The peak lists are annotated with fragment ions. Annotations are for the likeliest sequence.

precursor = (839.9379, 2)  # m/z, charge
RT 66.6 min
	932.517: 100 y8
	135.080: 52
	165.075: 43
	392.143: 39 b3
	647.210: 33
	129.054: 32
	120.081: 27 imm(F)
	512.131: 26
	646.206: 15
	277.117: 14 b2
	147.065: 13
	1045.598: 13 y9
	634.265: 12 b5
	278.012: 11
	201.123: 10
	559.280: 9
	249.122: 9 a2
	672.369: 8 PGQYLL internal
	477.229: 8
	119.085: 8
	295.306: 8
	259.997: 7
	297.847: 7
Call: FEDIEIPGQYLLNK
How sure: highly likely
Modifications: none
Formula: C78H119N17O24
Calculated monoisotopic mass: 1677.8614 Da
Explained intensity: 44%
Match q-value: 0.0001
Protein: SAGA complex/NuA4 acetyltransferase complex subunit TRA1 (TRA1, P38811)
Protein's organism: Saccharomyces cerevisiae
Neutral mass: 1677.861 Da
Order not fixed by the main ion series: F1-E2, I4-E5, P7-K14

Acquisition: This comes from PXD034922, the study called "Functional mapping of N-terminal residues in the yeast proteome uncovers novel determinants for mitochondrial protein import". The sample was taken from Saccharomyces cerevisiae. Conditions of this sample: strain: BY4741; material: cells; genotype: ARD1-protein A tagged; treatment: bait Ard1p (NatA); extract: IgG affinity purification of translating ribosomes (sel-TRAP). The protein sample was treated with trypsin for digestion. Spectra from Q Exactive, fragmentation method HCD.